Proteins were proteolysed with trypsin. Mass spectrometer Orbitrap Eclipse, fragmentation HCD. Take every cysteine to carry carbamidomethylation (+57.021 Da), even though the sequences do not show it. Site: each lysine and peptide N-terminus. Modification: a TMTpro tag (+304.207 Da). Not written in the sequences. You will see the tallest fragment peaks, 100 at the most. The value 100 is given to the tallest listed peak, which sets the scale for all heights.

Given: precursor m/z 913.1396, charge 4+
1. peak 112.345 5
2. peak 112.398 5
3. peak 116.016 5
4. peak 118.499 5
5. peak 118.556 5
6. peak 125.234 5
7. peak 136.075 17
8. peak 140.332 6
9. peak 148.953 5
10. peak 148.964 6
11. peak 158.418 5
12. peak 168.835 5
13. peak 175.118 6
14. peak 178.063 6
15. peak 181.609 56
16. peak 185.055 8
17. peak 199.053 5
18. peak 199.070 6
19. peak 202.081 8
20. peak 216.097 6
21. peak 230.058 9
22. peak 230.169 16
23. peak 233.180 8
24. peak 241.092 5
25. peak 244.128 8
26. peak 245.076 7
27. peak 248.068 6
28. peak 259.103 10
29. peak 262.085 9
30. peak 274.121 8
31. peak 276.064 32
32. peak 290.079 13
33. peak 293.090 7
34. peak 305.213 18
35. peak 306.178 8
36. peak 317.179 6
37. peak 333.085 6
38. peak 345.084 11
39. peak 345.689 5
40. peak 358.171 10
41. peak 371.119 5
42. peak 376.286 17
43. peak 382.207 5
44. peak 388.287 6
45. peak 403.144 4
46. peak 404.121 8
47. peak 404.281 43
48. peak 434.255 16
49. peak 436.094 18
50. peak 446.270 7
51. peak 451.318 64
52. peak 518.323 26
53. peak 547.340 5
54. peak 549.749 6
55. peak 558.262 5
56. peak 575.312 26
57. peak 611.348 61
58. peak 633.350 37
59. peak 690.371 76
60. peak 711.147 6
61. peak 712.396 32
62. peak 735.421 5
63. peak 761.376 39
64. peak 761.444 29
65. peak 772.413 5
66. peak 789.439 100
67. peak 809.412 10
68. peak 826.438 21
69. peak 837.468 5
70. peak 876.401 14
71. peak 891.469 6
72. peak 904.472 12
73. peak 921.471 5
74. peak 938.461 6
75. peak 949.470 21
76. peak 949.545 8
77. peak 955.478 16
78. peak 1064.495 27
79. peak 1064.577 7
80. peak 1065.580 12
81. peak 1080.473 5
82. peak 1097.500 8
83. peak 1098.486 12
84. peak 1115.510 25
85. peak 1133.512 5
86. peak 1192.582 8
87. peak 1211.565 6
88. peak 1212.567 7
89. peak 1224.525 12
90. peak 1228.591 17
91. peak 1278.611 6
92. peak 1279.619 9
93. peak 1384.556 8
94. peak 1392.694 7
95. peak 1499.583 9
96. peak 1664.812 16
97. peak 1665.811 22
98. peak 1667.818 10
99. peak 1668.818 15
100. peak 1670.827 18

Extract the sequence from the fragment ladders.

Precursor record: m/z 913.1396 | charge 4+ | neutral mass 3648.529 Da.

Take water plus a proton (19.018) as the start and read the y series from the C-terminus:
y1 451.318: +432.300 = K(+304.21)
y2 611.348: +160.030 = C(+57.02)
y3 712.396: +101.048 = T
y4 826.438: +114.042 = N
y5 955.478: +129.040 = E
y6 1115.510: +160.032 = C(+57.02)
y7 1228.591: +113.081 = L/I
Step from the last y ion to MH+: 2420.95 = an unresolved gap

b series read N-terminus first; origin at a proton (1.007):
b1 404.281: +403.274 = V with the terminal +304.21
b2 518.323: +114.042 = N
b3 633.350: +115.027 = D
b4 690.371: +57.021 = G
b5 789.439: +99.068 = V
b6 949.470: +160.031 = C(+57.02)
b7 1064.495: +115.025 = D
b8 1224.525: +160.030 = C(+57.02)
b9 1384.556: +160.031 = C(+57.02)
b10 1499.583: +115.027 = D

Joining the ladders at b 1499.583 and y 1228.591: 922.37 = an unresolved gap

Together the steps give VNDGVCDCCD<922.37>LCENTCK, with each open stretch written as its mass. Mass does not tell L from I, so L stands for either.

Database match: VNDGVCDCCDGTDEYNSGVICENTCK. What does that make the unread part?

922.37 Da is GTDEYNSGV, whose residues add up to 922.367.
The whole peptide comes to 3648.539 Da, against 3648.529 measured.

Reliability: 0.99
Marked peaks:
| m/z | ion |
|---|---|
| 451.318 | y(1) |
| 611.348 | y(2) |
| 306.178 | y(2)^2+ |
| 712.396 | y(3) |
| 826.438 | y(4) |
| 955.478 | y(5) |
| 1115.510 | y(6) |
| 558.262 | y(6)^2+ |
| 1228.591 | y(7) |
| 404.281 | b(1) |
| 518.323 | b(2) |
| 633.350 | b(3) |
| 690.371 | b(4) |
| 789.439 | b(5) |
| 949.470 | b(6) |
| 1064.495 | b(7) |
| 1224.525 | b(8) |
| 1384.556 | b(9) |
| 1499.583 | b(10) |
| 809.412 | y(4)-NH3 |
| 938.461 | y(5)-NH3 |
| 1097.500 | y(6)-H2O |
| 1098.486 | y(6)-NH3 |
| 549.749 | y(6)-NH3^2+ |
| 1211.565 | y(7)-NH3 |
| 772.413 | b(5)-NH3 |
| 376.286 | a(1) |
| 761.444 | a(5) |
| 921.471 | a(6) |
| 202.081 | internal NS |
| 216.097 | internal NT |
| 241.092 | internal NSG-H2O |
| 244.128 | internal SGV |
| 245.076 | internal DE |
| 248.068 | internal CD-CO |
| 259.103 | internal NSG |
| 262.085 | internal TC |
| 274.121 | internal IC |
| 276.064 | internal CD |
| 290.079 | internal CE |
| 333.085 | internal CDG |
| 358.171 | internal NSGV |
| 403.144 | internal GTDE |
| 404.121 | internal CEN |
| 436.094 | internal CDC |
| 136.075 | Imm-Y |
| 305.213 | cleaved tag |
| 1212.567 | y(7)-NH3 M+1 |